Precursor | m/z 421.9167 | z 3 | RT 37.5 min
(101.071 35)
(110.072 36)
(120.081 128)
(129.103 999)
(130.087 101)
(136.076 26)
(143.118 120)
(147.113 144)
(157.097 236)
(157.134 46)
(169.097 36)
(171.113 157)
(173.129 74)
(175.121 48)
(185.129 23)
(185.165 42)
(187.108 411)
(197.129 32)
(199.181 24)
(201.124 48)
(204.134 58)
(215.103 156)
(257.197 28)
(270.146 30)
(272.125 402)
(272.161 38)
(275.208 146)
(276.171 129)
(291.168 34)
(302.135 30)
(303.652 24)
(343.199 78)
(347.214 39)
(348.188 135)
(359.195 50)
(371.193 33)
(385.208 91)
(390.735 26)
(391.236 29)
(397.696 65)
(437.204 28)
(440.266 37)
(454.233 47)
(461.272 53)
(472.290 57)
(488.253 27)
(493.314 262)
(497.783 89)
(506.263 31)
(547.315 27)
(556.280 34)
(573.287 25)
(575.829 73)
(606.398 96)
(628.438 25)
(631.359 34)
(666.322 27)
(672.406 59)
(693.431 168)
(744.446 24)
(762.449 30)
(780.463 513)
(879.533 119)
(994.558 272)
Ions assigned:
147.113	y1+
275.208	y2+
493.314	y4+
606.398	y5+
693.431	y6+
780.463	y7+
390.735	y7++
879.533	y8+
440.266	y8++
994.558	y9+
497.783	y9++
547.315	y10++
575.829	y11++
171.113	b2+
385.208	b4+
129.103	y1-H2O+
130.087	y1-NH3+
257.197	y2-H2O+
762.449	y7-H2O+
143.118	a2+
157.097	internal-GV
157.134	internal-LA-CO
169.097	internal-VS-H2O
173.129	internal-SL-CO
185.129	internal-LA
187.108	internal-VS
201.124	internal-SL
215.103	internal-VD
272.125	internal-GVD
272.161	internal-SLA
276.171	internal-FK
302.135	internal-DVS
359.195	internal-SSLA
371.193	internal-GVDV
120.081	imm. F
Sequence: IGVDVSSLAFKK [secure]
Modified residues: none
Molecular formula: C58H98N14O17
Theoretical neutral mass: 1262.7234 Da
Precursor mass error: +3.8 ppm
Explained intensity: 82%
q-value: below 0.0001
Order taken from the database: A9-F10

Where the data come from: Sample species: Burkholderia sp. H5.7(2011). Recorded for this sample: strain: SRS-46; genome: SAMN08567954; material: cells; treatment: uranyl nitrate; dose: 1000 µM uranium; time: 1 day; medium: 4 M medium with 0.04% yeast extract. Protein cleavage by trypsin. Spectrometer: Q Exactive.